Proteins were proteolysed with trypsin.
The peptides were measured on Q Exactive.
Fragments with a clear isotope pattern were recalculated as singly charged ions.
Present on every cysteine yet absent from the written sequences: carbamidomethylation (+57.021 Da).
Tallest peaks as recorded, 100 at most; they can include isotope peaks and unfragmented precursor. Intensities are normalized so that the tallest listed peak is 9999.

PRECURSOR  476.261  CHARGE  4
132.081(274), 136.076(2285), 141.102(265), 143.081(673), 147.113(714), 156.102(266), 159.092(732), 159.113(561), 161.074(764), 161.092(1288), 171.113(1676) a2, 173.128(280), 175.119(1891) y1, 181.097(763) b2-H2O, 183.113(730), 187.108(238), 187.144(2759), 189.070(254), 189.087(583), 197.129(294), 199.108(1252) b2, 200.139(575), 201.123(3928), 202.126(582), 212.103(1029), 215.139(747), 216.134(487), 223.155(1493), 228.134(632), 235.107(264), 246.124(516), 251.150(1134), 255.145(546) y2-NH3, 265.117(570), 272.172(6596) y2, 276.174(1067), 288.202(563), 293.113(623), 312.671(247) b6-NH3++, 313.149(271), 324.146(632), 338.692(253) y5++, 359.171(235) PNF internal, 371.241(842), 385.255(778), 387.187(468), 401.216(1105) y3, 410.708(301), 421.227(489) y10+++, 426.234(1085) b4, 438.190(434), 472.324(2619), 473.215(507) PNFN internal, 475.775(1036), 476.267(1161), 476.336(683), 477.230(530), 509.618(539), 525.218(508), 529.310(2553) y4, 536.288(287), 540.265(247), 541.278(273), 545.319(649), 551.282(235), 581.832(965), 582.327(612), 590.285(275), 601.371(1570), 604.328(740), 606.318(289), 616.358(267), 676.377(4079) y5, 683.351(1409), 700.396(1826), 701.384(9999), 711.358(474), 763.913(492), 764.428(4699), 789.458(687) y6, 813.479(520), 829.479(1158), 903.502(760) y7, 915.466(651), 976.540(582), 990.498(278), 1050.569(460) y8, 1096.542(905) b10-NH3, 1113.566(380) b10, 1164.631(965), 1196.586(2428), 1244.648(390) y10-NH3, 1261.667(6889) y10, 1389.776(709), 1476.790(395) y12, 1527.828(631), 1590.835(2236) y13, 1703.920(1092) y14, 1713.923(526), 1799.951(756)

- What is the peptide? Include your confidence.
  PTLNSKPNFNIFKEPR
Estimated confidence: 99%
Other candidates: none